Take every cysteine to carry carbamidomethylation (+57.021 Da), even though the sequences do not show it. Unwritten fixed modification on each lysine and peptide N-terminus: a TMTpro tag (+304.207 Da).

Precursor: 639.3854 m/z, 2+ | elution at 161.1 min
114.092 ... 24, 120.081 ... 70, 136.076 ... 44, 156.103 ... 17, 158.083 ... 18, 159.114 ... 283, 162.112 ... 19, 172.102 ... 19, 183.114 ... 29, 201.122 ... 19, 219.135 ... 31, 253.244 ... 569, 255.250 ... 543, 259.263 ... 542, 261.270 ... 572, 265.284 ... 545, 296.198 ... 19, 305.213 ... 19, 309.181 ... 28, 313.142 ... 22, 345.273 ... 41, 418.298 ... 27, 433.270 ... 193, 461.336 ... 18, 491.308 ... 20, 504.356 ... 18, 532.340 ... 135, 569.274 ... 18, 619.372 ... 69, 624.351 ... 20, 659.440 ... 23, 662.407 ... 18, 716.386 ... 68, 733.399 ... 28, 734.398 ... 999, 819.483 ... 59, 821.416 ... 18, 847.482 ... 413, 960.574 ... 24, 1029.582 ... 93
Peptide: QVSDLISVL (98%)
Explained intensity: 37%
Bond coverage: 6 of 8
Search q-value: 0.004
Protein match: Probable ATP-dependent RNA helicase DDX5 (Ddx5, G3HCT4)
Residues: 452-460
Protein's organism: Cricetulus griseus
Precursor neutral mass: 1276.756 Da
Specificity: one end was not made by the enzyme
Residues the ladder does not order: S7-L9
Identified fragments:
- 114.092: y1-H2O
- 305.213: intact tag
- 433.270: b1
- 532.340: b2
- 619.372: b3
- 716.386: b4-H2O
- 734.398: b4
- 819.483: a5
- 847.482: b5
- 960.574: b6
- 1029.582: b7-H2O

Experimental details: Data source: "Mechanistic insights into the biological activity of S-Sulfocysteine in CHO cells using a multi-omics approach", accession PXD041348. Sampled organism(s): Cricetulus griseus. Cleavage enzyme: trypsin. Measurements were performed with timsTOF Pro as the instrument.